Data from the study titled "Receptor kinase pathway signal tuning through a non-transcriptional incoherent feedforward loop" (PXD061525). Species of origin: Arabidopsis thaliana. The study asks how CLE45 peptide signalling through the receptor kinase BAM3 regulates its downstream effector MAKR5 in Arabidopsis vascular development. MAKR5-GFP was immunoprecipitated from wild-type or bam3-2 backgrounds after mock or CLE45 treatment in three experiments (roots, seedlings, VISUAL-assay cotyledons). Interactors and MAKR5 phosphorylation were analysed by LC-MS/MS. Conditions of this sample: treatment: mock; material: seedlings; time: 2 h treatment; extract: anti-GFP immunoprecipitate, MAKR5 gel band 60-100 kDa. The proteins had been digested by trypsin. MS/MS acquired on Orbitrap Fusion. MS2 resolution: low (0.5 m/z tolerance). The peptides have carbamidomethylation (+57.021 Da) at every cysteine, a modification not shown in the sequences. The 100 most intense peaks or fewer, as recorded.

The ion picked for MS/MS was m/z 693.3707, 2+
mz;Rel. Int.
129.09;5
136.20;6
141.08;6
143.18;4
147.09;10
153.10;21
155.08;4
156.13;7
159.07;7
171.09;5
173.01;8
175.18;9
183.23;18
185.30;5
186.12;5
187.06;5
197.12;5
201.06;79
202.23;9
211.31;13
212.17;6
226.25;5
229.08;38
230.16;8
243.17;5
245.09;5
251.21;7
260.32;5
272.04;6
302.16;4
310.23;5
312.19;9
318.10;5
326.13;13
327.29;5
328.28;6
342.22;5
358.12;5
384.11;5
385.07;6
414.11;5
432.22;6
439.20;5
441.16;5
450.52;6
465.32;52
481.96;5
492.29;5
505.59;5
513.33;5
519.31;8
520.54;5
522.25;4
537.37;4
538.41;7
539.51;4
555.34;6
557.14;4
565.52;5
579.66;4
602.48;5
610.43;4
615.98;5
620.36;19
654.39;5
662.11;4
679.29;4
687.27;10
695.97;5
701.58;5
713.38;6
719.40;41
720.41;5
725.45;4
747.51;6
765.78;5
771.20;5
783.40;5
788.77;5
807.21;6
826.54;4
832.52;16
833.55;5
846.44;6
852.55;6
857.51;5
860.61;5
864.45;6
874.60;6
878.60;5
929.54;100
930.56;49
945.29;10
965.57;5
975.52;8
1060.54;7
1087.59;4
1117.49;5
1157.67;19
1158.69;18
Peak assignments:
147.09,y1
432.22,y4
519.31,y5
620.36,y6
719.40,y7
832.52,y8
929.54,y9
465.32,y9++
1060.54,y10
1157.67,y11
229.08,b2
326.13,b3
129.09,y1-H2O
439.20,b4-H2O
201.06,a2
720.41,y7 iso1
833.55,y8 iso1
930.56,y9 iso1
Putative peptide: DIPMPLVTSGVEK
Conf.: 0.99
Alternative assignments: none
PTMs: none
Formula: C61H104N14O20S
Theoretical neutral mass: 1384.7272 Da
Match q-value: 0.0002
Measured neutral mass: 1384.727 Da
Order not fixed by the main ion series: D1-I2, G10-E12